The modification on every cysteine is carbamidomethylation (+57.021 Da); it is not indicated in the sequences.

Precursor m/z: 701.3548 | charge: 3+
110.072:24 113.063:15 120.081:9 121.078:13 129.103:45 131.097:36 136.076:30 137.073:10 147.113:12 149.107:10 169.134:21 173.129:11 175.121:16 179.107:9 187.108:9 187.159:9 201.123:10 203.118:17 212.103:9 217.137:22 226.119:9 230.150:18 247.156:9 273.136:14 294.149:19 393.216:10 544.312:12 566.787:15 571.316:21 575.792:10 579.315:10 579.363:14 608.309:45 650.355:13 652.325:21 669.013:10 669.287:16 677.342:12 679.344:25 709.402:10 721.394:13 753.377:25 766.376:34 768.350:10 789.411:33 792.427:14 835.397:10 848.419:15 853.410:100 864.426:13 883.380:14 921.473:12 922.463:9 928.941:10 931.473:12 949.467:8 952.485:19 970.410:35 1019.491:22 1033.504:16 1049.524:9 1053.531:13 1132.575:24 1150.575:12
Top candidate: TKSVYAAAEQTVSSAGSAVM[Oxidation]K (0.99)
Mods: oxidation on M20
Monoisotopic mass: 2101.0361 Da
Bonds covered: 15 of 20
Protein match: Binding partner of ACD11 1 (BPA1, Q9LFD5)
Position in protein: 176-196
Annotation:
110.072 24 n/a
113.063 15 n/a
120.081 9 n/a
121.078 13 n/a
129.103 45 y1-H2O
131.097 36 n/a
136.076 30 immonium Y
137.073 10 n/a
147.113 12 y1
149.107 10 n/a
169.134 21 n/a
173.129 11 internal TV-CO
175.121 16 n/a
179.107 9 n/a
187.108 9 internal SV
187.159 9 n/a
201.123 10 internal TV
203.118 17 n/a
212.103 9 n/a
217.137 22 n/a
226.119 9 n/a
230.150 18 b2
247.156 9 n/a
273.136 14 n/a
294.149 19 y2
393.216 10 y3
544.312 12 y6-CH4SO
566.787 15 b11-H2O++
571.316 21 n/a
575.792 10 b11++
579.315 10 b5
579.363 14 n/a
608.309 45 y6
650.355 13 b6
652.325 21 n/a
669.013 10 n/a
669.287 16 n/a
677.342 12 n/a
679.344 25 y7
709.402 10 n/a
721.394 13 b7
753.377 25 y16-H2O++
766.376 34 y8
768.350 10 n/a
789.411 33 y9-CH4SO
792.427 14 b8
835.397 10 y9-H2O
848.419 15 n/a
853.410 100 y9
864.426 13 n/a
883.380 14 n/a
921.473 12 b9
922.463 9 b9 isotope
928.941 10 n/a
931.473 12 n/a
949.467 8 n/a
952.485 19 y10
970.410 35 n/a
1019.491 22 n/a
1033.504 16 n/a
1049.524 9 b10
1053.531 13 y11
1132.575 24 b11-H2O
1150.575 12 b11

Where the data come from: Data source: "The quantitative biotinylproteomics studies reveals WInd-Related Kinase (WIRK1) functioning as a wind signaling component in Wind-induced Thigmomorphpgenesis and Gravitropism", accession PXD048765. The sample is from Arabidopsis thaliana. Conditions of this sample: material: aerial parts; treatment: wind 4 m/s for 5 min; genotype: MKK1-TurboID transgenic. The instrument was Orbitrap Fusion Lumos.